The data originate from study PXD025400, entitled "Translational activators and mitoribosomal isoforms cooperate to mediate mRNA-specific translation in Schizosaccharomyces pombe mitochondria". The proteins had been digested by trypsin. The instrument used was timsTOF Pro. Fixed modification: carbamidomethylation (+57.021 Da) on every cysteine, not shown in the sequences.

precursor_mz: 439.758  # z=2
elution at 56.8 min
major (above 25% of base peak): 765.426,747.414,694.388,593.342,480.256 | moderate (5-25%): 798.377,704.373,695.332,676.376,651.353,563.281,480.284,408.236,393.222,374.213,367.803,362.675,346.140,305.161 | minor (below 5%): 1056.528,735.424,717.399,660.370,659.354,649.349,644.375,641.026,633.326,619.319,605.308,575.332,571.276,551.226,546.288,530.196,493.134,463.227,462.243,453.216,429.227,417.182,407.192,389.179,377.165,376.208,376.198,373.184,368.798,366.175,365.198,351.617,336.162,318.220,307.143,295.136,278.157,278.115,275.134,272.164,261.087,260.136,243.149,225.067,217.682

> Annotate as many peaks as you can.
393.222	y3
480.256	y4
593.342	y5
694.388	y6
765.426	y7
305.161	y2-NH3
376.198	y3-NH3
462.243	y4-H2O
463.227	y4-NH3
575.332	y5-H2O
676.376	y6-H2O
747.414	y7-H2O
374.213	y7-H2O++

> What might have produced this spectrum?
LATISAFR
Certainty: near certain, 99%

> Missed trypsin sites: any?
Missed cleavages: none.

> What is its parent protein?
Elongation factor G, mitochondrial (mef1, Q9USZ1), residues 657 to 664.